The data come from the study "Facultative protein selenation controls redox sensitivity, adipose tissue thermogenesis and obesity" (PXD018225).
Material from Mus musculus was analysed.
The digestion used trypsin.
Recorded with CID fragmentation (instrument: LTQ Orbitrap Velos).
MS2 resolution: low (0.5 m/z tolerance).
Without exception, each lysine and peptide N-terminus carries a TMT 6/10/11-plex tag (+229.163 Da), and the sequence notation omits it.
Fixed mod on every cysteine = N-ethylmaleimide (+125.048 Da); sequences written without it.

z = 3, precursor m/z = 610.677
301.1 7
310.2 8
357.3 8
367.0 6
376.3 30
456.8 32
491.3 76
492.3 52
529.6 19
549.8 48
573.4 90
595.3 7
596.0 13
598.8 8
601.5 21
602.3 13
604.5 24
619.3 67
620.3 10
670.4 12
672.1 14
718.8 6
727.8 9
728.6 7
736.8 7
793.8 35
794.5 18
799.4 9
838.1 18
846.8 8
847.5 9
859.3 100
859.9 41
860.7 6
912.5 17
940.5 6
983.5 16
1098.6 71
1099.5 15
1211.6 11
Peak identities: 376.3 y1+ +K, 491.3 y2+ +D, 619.3 y3+ +Q, 310.2 y3++, 367.0 y4++ +L, 847.5 y5+ +D, 670.4 b3+ +VLC, 799.4 b4+ +E, 912.5 b5+ +L, 456.8 b5++, 983.5 b6+ +A, 1098.6 b7+ +D, 549.8 b7++, 1211.6 b8+ +L, 727.8 b10++ +QD, 718.8 b10-H2O++, 620.3 y3+ iso1, 1099.5 b7+ iso1
Proposed sequence: VLCELADLQDK (prob. 0.99)
PTMs: only the fixed ones | Protein match: T-complex protein 1 subunit alpha (Tcp1, P11983) | Residues: 74-84 | Order taken from the database: V1-C3